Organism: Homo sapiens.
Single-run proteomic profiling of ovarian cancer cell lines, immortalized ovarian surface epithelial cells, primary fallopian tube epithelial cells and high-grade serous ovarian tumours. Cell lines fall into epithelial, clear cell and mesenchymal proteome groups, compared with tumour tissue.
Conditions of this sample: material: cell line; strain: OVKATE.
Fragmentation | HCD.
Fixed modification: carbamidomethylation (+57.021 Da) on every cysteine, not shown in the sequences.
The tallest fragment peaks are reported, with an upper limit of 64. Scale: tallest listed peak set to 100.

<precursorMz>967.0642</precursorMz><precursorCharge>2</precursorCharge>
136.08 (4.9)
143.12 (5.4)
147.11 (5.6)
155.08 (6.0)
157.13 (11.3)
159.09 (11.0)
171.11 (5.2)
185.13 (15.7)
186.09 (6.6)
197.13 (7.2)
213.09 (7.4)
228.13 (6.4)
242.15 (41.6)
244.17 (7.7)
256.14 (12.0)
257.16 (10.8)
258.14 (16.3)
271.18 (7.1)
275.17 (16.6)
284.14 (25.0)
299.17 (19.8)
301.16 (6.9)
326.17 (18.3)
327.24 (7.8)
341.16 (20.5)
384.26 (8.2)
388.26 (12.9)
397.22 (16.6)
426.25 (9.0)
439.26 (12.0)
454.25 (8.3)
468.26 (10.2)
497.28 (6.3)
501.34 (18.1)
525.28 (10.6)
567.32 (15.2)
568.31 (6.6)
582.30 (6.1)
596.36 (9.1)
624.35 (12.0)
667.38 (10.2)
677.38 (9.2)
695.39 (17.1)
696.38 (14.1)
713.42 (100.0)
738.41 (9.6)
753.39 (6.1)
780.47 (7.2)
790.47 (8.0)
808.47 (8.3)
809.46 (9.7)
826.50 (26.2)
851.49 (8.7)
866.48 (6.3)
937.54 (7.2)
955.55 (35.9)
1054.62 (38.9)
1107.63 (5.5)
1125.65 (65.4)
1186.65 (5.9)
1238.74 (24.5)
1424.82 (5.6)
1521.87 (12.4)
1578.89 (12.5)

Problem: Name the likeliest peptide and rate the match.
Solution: ALGLGPWLAVEIPDLIQK [very high]

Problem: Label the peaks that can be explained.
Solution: y1 at 147.11, y2 at 275.17, y3 at 388.26, y4 at 501.34, y6 at 713.42, y7 at 826.50, y8 at 955.55, y9 at 1054.62, y10 at 1125.65, y11 at 1238.74, y12 at 1424.82, y13 at 1521.87, y14 at 1578.89, b2 at 185.13, b3 at 242.15, b7 at 695.39, b8 at 808.47, y2-18 at 257.16, y2-17 at 258.14, y8-18 at 937.54, b7-18 at 677.38, b8-18 at 790.47, a2 at 157.13, int(LG-28) at 143.12, int(GP) at 155.08, int(LG) at 171.11, int(PD) at 213.09, int(GLG) at 228.13, int(PW-28) at 256.14, int(PW) at 284.14, int(IPD) at 326.17, int(GPW) at 341.16, int(PWL) at 397.22, int(VEIP) at 439.26, int(LGPW) at 454.25, int(PWLA) at 468.26, imm. W at 159.09